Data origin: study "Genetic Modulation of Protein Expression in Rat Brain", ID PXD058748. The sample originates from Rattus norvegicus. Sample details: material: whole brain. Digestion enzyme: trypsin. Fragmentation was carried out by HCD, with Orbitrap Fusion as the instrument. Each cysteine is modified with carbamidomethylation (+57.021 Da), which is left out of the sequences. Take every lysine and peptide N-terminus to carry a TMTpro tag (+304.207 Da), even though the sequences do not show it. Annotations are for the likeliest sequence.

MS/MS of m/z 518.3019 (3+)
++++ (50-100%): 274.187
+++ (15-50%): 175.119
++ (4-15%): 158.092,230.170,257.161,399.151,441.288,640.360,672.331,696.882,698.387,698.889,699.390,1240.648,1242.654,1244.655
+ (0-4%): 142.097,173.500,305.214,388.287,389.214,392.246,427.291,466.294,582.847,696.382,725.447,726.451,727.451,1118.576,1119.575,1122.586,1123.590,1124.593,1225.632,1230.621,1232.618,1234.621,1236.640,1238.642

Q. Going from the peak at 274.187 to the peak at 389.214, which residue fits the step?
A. Taking the difference yields 115.027, in agreement with aspartate (D), residue mass 115.027.

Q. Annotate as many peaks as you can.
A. 175.119 y1, 274.187 y2, 389.214 y3, 672.331 y6, 392.246 b1, 441.288 b3 2+, 582.847 b6 2+, 640.360 b7 2+, 158.092 y1-NH3, 257.161 y2-NH3, 399.151 int PGED, 305.214 cleaved tag

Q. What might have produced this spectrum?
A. SGKPGEDVR, firm

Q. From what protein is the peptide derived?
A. Succinyl-CoA:3-ketoacid coenzyme A transferase 1, mitochondrial (Oxct1, B2GV06), residues 294 to 302.

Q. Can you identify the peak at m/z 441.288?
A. The ion b3 2+ gives the peak at m/z 441.288; it corresponds to the first 3 residues (SGK), charge 2+.

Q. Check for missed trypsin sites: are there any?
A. None.